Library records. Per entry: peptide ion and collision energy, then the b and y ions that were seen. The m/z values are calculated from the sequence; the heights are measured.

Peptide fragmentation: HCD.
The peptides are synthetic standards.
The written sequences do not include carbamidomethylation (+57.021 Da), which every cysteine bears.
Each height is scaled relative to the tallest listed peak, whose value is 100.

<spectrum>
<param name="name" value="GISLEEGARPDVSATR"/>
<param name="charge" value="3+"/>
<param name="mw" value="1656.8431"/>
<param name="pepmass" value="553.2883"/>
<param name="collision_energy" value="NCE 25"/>
<data>
<ion mz="171.113" height="14" assignment="b2"/>
<ion mz="258.145" height="6" assignment="b3"/>
<ion mz="451.246" height="2" assignment="y8(2+)"/>
<ion mz="486.765" height="2" assignment="y9(2+)"/>
<ion mz="515.275" height="14" assignment="y10(2+)"/>
<ion mz="533.304" height="2" assignment="y5"/>
<ion mz="579.797" height="23" assignment="y11(2+)"/>
<ion mz="644.318" height="45" assignment="y12(2+)"/>
<ion mz="700.860" height="18" assignment="y13(2+)"/>
<ion mz="744.376" height="100" assignment="y14(2+)"/>
<ion mz="745.384" height="19" assignment="y7"/>
</data>
</spectrum>

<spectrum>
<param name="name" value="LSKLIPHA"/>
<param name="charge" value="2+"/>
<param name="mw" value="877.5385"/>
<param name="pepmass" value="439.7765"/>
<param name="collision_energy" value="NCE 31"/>
<data>
<ion mz="201.123" height="6" assignment="b2"/>
<ion mz="227.114" height="19" assignment="y2"/>
<ion mz="324.167" height="100" assignment="y3"/>
<ion mz="329.218" height="6" assignment="b3"/>
<ion mz="339.719" height="15" assignment="y6(2+)"/>
<ion mz="383.235" height="19" assignment="y7(2+)"/>
<ion mz="395.253" height="3" assignment="b7(2+)"/>
<ion mz="437.251" height="12" assignment="y4"/>
<ion mz="442.302" height="12" assignment="b4"/>
<ion mz="550.335" height="16" assignment="y5"/>
<ion mz="555.386" height="5" assignment="b5"/>
<ion mz="652.439" height="3" assignment="b6"/>
<ion mz="678.430" height="7" assignment="y6"/>
<ion mz="765.462" height="9" assignment="y7"/>
</data>
</spectrum>

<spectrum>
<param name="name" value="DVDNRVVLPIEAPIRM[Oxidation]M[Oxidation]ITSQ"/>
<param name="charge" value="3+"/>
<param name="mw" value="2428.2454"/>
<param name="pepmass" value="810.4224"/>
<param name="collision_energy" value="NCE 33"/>
<data>
<ion mz="147.076" height="100" assignment="y1"/>
<ion mz="215.103" height="3" assignment="b2"/>
<ion mz="234.108" height="72" assignment="y2"/>
<ion mz="300.640" height="2" assignment="b5(2+)"/>
<ion mz="335.156" height="14" assignment="y3"/>
<ion mz="350.175" height="3" assignment="b6(2+)"/>
<ion mz="399.709" height="3" assignment="b7(2+)"/>
<ion mz="448.240" height="5" assignment="y4"/>
<ion mz="456.251" height="8" assignment="b8(2+)"/>
<ion mz="504.777" height="30" assignment="b9(2+)"/>
<ion mz="554.778" height="6" assignment="y9(2+)"/>
<ion mz="561.319" height="3" assignment="b10(2+)"/>
<ion mz="600.274" height="6" assignment="b5"/>
<ion mz="625.841" height="5" assignment="b11(2+)"/>
<ion mz="699.342" height="11" assignment="b6"/>
<ion mz="798.410" height="35" assignment="b7"/>
<ion mz="844.478" height="5" assignment="b15(2+)"/>
<ion mz="911.495" height="91" assignment="b8"/>
<ion mz="917.996" height="2" assignment="b16(2+)"/>
<ion mz="991.514" height="11" assignment="b17(2+)"/>
<ion mz="993.547" height="2" assignment="y17(2+)"/>
<ion mz="1008.547" height="4" assignment="b9"/>
<ion mz="1011.496" height="2" assignment="y8"/>
<ion mz="1048.056" height="6" assignment="b18(2+)"/>
<ion mz="1098.579" height="11" assignment="b19(2+)"/>
<ion mz="1108.549" height="15" assignment="y9"/>
<ion mz="1121.631" height="10" assignment="b10"/>
<ion mz="1142.095" height="3" assignment="b20(2+)"/>
<ion mz="1179.586" height="4" assignment="y10"/>
<ion mz="1250.674" height="15" assignment="b11"/>
<ion mz="1321.711" height="6" assignment="b12"/>
</data>
</spectrum>

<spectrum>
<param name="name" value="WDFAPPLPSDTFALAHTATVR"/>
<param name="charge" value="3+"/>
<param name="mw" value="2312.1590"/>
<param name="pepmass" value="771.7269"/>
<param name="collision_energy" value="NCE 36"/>
<data>
<ion mz="175.119" height="20" assignment="y1"/>
<ion mz="274.187" height="3" assignment="y2"/>
<ion mz="302.114" height="100" assignment="b2"/>
<ion mz="342.693" height="11" assignment="y6(2+)"/>
<ion mz="375.235" height="5" assignment="y3"/>
<ion mz="378.212" height="2" assignment="y7(2+)"/>
<ion mz="446.272" height="15" assignment="y4"/>
<ion mz="449.182" height="33" assignment="b3"/>
<ion mz="547.320" height="29" assignment="y5"/>
<ion mz="594.330" height="3" assignment="y11(2+)"/>
<ion mz="651.844" height="5" assignment="y12(2+)"/>
<ion mz="684.379" height="40" assignment="y6"/>
<ion mz="695.360" height="7" assignment="y13(2+)"/>
<ion mz="714.325" height="2" assignment="b6"/>
<ion mz="743.886" height="55" assignment="y14(2+)"/>
<ion mz="755.416" height="41" assignment="y7"/>
<ion mz="800.428" height="5" assignment="y15(2+)"/>
<ion mz="848.954" height="7" assignment="y16(2+)"/>
<ion mz="868.500" height="24" assignment="y8"/>
<ion mz="897.481" height="82" assignment="y17(2+)"/>
<ion mz="939.537" height="33" assignment="y9"/>
<ion mz="1086.605" height="19" assignment="y10"/>
<ion mz="1187.653" height="25" assignment="y11"/>
<ion mz="1302.680" height="6" assignment="y12"/>
<ion mz="1389.712" height="10" assignment="y13"/>
<ion mz="1486.765" height="67" assignment="y14"/>
<ion mz="1599.849" height="6" assignment="y15"/>
<ion mz="1696.902" height="6" assignment="y16"/>
</data>
</spectrum>

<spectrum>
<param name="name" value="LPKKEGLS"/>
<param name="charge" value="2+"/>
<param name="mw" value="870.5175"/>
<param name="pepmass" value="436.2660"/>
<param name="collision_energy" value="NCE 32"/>
<data>
<ion mz="106.050" height="7" assignment="y1"/>
<ion mz="211.144" height="3" assignment="b2"/>
<ion mz="327.203" height="23" assignment="b6(2+)"/>
<ion mz="331.198" height="3" assignment="y6(2+)"/>
<ion mz="379.724" height="100" assignment="y7(2+)"/>
<ion mz="383.745" height="2" assignment="b7(2+)"/>
<ion mz="533.293" height="14" assignment="y5"/>
<ion mz="653.398" height="21" assignment="b6"/>
<ion mz="661.388" height="24" assignment="y6"/>
<ion mz="758.441" height="31" assignment="y7"/>
<ion mz="766.482" height="3" assignment="b7"/>
</data>
</spectrum>